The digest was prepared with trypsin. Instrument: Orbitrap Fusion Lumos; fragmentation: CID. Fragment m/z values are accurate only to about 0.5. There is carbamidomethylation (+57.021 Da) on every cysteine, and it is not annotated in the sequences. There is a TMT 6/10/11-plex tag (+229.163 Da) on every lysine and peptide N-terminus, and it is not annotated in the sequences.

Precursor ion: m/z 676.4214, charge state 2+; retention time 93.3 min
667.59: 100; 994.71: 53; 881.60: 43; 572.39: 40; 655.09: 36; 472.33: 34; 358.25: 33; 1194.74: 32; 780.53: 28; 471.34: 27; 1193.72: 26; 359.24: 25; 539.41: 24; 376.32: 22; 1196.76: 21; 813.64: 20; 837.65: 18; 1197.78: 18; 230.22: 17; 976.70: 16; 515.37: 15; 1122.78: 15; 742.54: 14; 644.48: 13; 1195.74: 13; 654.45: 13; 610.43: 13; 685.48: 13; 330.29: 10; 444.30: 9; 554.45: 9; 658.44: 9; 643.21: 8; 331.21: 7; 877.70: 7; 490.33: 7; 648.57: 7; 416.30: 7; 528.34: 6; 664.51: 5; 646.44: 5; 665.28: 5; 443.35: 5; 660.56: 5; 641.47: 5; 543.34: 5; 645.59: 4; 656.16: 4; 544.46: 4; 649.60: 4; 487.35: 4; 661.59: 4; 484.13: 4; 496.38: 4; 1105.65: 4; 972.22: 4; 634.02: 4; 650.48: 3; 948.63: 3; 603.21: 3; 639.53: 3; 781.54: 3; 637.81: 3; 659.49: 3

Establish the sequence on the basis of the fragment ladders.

Charge 2+ and m/z 676.4214 put the neutral mass of the precursor at 1350.828 Da.

The y-ion series, read from the C-terminus, with a start of 19.018 (water plus a proton):
y1 376.32: +357.30 = K(+229.16)
y2 539.41: +163.09 = Y
y3 610.43: +71.02 = A
y5 780.53: +170.10 = a gap, perhaps A + V, or G + L/I
y6 881.60: +101.07 = T
y7 994.71: +113.11 = L/I
Remaining mass between the last y ion and MH+: 357.13 = Q with the terminal +229.16

b series (read from the N-terminus; start 1.007, a proton):
b1 358.25: +357.24 = Q with the terminal +229.16
b2 471.34: +113.09 = L/I
b3 572.39: +101.05 = T
b4 685.48: +113.09 = L/I
b5 742.54: +57.06 = G
b6 813.64: +71.10 = A
Interval from the last b ion to the full peptide (MH+ less H2O): 520.18 = a gap, perhaps K(+229.16) + Y

Sequence matched: QLTLGAYK (theoretical mass 1350.828 Da). The steps do not tell L from I, so the letters chosen there are not shown by the ladders.

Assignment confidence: 0.99
Peak labels:
a1+	330.29
b1+	358.25
y1+	376.32
a2+	443.35
b2+	471.34
y2+	539.41
b3-H2O+	554.45
b3+	572.39
y3+	610.43
b4+	685.48
b5+	742.54
y5+	780.53
y5+ M+1	781.54
b6+	813.64
y6+	881.60
a7+	948.63
b7+ or y7-H2O+	976.70
y7+	994.71